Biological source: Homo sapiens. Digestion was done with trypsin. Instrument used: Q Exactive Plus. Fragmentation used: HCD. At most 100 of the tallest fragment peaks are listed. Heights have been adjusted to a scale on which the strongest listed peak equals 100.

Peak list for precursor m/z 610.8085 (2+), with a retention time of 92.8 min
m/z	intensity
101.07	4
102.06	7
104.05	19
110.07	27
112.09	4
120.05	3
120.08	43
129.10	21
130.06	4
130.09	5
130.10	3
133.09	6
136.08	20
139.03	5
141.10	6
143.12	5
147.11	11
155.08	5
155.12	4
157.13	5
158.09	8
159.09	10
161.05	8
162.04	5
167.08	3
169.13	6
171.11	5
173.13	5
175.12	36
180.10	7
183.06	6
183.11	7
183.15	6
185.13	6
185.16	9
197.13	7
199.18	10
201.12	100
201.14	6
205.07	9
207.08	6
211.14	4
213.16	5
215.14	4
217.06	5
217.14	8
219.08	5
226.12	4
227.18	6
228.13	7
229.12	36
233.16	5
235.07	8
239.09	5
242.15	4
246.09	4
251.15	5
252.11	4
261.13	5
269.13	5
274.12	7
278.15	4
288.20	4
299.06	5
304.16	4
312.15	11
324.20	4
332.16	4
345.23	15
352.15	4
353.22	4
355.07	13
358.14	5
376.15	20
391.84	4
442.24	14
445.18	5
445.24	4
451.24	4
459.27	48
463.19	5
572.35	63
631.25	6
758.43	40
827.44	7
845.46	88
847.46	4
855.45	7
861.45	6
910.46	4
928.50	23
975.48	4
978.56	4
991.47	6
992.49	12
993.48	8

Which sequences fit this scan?
DLM[Oxidation]SWINGIR
P(correct): 99%

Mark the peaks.
y1 175.12
y2 288.20
y3 345.23
y4 459.27
y5 572.35
y6 758.43
y7 845.46
y8 992.49
b2 229.12
b3 376.15
b4 463.19
y1-NH3 158.09
y4-NH3 442.24
y8-CH4SO 928.50
y8-NH3 975.48
b3-CH4SO 312.15
b3-H2O 358.14
b4-H2O 445.18
b5-H2O 631.25
a2 201.12
int. GI-CO 143.12
int. GI 171.11
int. M[Oxidation]S-CO 207.08
int. M[Oxidation]S-H2O 217.06
int. IN 228.13
int. M[Oxidation]S 235.07
int. LM[Oxidation] 261.13
int. SW 274.12
M immonium 104.05
R-NH3 immonium 112.09
W immonium 159.09

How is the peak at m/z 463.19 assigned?
You are looking at b4 at m/z 463.19, which corresponds to the first 4 residues (DLMS), charge 1+.